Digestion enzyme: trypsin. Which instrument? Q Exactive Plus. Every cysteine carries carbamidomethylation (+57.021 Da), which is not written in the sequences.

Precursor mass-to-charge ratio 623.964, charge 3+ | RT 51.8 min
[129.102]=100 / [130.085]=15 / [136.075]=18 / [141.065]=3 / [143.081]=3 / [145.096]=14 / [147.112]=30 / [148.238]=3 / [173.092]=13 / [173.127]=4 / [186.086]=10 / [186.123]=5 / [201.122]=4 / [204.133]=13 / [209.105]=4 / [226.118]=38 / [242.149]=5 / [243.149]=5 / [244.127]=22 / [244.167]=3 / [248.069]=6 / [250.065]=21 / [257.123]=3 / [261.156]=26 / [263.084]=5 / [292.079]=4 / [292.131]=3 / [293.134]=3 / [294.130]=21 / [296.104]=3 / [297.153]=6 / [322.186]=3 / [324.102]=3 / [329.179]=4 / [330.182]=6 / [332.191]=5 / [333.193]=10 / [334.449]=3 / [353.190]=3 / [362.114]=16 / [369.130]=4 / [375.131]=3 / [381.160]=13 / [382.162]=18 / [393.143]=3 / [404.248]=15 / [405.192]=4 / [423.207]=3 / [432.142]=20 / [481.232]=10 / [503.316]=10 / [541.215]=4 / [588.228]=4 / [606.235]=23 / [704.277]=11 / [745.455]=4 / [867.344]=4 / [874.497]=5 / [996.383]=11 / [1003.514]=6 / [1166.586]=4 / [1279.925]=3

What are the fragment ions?
129.102: y1-H2O, 226.118: b3-H2O, 147.112: y1, 244.127: b3, 136.075: Imm-Y, 130.085: y1-NH3, 404.248: y4, 145.096: a2, 204.133: y2, 173.092: b2, 704.277: b6, 996.383: b8, 503.316: y5, 874.497: y8, 186.123: y2-H2O, 867.344: b7, 541.215: b5, 369.130: int. AHC, 745.455: y7

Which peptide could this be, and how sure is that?
TAAHCYYEENKVSLGK
Probability: 99%

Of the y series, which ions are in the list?
y1, y2, y4, y5, y7 and y8.

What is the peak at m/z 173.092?
Assignment for m/z 173.092: b2, i.e. the first 2 residues (TA), charge 1+.

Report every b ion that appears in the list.
b2, b3, b5, b6, b7 and b8.

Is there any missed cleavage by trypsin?
The chain stayed uncut after K11, which makes 1.